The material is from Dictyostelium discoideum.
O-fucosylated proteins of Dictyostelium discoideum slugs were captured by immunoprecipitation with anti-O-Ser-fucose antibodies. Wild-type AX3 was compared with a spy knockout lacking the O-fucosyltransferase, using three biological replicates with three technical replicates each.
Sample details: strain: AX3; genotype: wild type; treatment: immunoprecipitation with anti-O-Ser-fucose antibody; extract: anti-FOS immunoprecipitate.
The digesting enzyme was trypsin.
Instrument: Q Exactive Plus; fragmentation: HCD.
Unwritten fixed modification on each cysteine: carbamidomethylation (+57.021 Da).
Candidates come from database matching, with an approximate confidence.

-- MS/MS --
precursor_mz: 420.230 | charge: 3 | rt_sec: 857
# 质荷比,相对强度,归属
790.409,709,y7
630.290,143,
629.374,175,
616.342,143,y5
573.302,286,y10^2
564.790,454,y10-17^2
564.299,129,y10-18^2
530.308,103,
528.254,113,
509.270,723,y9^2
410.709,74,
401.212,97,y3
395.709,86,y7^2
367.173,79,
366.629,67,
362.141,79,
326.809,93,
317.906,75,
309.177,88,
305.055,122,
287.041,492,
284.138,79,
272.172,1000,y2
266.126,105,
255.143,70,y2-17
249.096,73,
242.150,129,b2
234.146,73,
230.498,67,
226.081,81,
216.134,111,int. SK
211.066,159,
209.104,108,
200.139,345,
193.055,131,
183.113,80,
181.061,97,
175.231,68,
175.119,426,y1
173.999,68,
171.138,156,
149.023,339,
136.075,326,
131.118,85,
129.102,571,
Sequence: IQNISSSKEPR (confidence 99%)
Formula: C52H91N17O19 | Explained intensity: 48% | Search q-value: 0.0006 | Organism: Dictyostelium discoideum | Precursor neutral mass: 1257.668 Da